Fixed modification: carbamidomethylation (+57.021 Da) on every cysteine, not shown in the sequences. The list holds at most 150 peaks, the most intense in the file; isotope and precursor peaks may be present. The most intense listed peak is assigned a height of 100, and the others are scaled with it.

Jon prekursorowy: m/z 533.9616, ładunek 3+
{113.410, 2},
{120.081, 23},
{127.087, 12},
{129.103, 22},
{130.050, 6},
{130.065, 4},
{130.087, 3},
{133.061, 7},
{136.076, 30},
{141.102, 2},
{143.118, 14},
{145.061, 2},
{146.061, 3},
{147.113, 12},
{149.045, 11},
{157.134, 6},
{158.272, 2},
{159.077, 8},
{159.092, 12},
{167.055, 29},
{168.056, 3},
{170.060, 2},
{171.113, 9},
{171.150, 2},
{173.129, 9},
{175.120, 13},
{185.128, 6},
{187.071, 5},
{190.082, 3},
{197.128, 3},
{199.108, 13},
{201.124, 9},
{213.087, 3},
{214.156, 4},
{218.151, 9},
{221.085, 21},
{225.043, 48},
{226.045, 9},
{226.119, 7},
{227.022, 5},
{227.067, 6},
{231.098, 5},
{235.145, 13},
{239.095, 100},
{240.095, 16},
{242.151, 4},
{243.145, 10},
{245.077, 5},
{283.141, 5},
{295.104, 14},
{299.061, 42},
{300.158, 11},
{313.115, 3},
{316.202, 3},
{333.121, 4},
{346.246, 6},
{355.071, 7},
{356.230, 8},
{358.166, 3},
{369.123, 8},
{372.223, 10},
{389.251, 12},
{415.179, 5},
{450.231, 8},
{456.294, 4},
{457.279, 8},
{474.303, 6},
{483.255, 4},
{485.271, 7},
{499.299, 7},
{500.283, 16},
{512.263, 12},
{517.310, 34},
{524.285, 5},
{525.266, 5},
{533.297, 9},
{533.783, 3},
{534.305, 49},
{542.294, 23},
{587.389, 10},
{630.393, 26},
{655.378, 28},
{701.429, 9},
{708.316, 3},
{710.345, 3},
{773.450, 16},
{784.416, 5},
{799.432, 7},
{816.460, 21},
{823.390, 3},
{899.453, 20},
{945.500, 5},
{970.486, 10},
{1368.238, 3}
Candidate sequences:
  NKLEGLEDALQK[Carbamyl]AK, 0.90
Modified residues: carbamylation on K12 | Chemical formula: C68H118N20O24 | Calculated mass: 1598.8628 Da | Backbone bonds with an ion: 12 of 13 | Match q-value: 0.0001 | Stretches of unproven order: N1-K2
Peak identities:
* 147.113 = y1
* 218.151 = y2
* 389.251 = y3
* 517.310 = y4
* 630.393 = y5
* 701.429 = y6
* 816.460 = y7
* 945.500 = y8
* 243.145 = b2
* 356.230 = b3
* 485.271 = b4
* 542.294 = b5
* 655.378 = b6
* 784.416 = b7
* 899.453 = b8
* 450.231 = b8²⁺
* 970.486 = b9
* 129.103 = y1-H2O
* 130.087 = y1-NH3
* 201.124 = y2-NH3
* 372.223 = y3-NH3
* 499.299 = y4-H2O
* 500.283 = y4-NH3
* 799.432 = y7-NH3
* 226.119 = b2-NH3
* 524.285 = b5-H2O
* 525.266 = b5-NH3
* 457.279 = a4
* 300.158 = internal LEG

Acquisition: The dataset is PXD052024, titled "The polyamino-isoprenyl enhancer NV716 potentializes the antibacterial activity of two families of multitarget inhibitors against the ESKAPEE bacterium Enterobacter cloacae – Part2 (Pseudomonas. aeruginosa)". The sample derives from Pseudomonas aeruginosa BWHPSA046. Conditions of this sample: strain: PAO1; material: total cell lysate; extract: streptavidin enrichment of desthiobiotin-clicked proteins. Protease used: trypsin. The instrument used was Q Exactive Plus. Fragment peaks have been charge-reduced to 1+ wherever their charge could be determined.